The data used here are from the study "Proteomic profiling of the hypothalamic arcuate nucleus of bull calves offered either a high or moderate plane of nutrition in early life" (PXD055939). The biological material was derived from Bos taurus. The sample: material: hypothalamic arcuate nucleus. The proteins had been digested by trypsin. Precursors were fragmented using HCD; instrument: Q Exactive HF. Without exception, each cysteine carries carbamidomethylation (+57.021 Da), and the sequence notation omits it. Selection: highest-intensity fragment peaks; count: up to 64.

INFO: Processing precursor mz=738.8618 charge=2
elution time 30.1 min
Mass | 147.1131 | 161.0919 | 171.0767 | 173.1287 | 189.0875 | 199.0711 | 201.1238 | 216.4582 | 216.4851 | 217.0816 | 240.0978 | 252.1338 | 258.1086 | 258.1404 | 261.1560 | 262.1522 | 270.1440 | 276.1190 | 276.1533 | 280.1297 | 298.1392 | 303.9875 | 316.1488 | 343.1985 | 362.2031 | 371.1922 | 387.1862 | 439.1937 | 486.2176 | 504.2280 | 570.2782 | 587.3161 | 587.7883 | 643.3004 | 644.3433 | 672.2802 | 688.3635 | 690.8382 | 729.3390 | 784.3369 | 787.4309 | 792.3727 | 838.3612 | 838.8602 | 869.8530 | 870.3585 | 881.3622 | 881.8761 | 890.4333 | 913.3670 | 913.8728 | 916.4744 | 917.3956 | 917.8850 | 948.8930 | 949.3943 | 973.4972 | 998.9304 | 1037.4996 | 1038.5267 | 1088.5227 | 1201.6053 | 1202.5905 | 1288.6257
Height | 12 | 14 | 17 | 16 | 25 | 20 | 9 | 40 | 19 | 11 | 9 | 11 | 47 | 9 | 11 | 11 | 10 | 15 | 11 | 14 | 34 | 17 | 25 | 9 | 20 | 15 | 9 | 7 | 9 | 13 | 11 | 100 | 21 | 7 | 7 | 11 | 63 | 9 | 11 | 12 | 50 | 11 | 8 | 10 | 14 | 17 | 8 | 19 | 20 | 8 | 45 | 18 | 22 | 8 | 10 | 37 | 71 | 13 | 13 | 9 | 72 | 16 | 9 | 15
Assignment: TSSLDGEVTPQTNK
Match confidence: 99%
Formula: C60H101N17O26
Precursor mass error: -0.9 ppm
Annotated peaks:
- y1+, 147.1131
- y2+, 261.1560
- y3+, 362.2031
- y5+, 587.3161
- y6+, 688.3635
- y7+, 787.4309
- y8+, 916.4744
- y9+, 973.4972
- y10+, 1088.5227
- y11+, 1201.6053
- b2+, 189.0875
- b3+, 276.1190
- b5+, 504.2280
- b2-H2O+, 171.0767
- b3-H2O+, 258.1086
- b4-H2O+, 371.1922
- b5-H2O+, 486.2176
- b7-H2O+, 672.2802
- a2+, 161.0919
- int SL-CO, 173.1287
- int SL, 201.1238
- int SLD-H2O, 298.1392
- int SLD, 316.1488
- int GEVT, 387.1862